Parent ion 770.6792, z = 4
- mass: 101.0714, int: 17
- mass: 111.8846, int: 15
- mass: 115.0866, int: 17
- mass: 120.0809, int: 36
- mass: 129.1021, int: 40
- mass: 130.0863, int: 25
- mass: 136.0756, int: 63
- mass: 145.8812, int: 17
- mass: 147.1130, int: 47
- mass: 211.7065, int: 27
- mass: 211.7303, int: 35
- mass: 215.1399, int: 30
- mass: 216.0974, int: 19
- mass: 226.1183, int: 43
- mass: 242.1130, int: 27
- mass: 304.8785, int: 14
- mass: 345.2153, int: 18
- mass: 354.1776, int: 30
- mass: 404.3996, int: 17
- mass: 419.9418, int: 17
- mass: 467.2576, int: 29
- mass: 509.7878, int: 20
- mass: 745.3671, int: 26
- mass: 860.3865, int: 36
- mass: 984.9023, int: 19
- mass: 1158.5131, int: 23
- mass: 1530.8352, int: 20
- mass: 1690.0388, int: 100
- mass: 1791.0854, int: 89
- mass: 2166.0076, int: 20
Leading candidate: ERMSIQDTNTITPQQLINIRPVIASIK, probability 60%
Observed mass: 3078.688 Da
Interpreted peaks: 147.1130 is y1; 1690.0388 is y15; 1791.0854 is y16; 745.3671 is b6; 860.3865 is b7; 129.1021 is y1-H2O; 130.0863 is y1-NH3; 1158.5131 is b10-H2O; 354.1776 is internal-PQQ; 101.0714 is Q immonium

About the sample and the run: The specimen is from Bacillus subtilis subsp. subtilis str. 168. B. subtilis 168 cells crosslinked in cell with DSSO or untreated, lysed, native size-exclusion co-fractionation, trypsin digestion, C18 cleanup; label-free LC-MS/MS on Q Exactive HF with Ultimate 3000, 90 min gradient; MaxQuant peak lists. Conditions of this sample: strain: 168. The digestion used trypsin.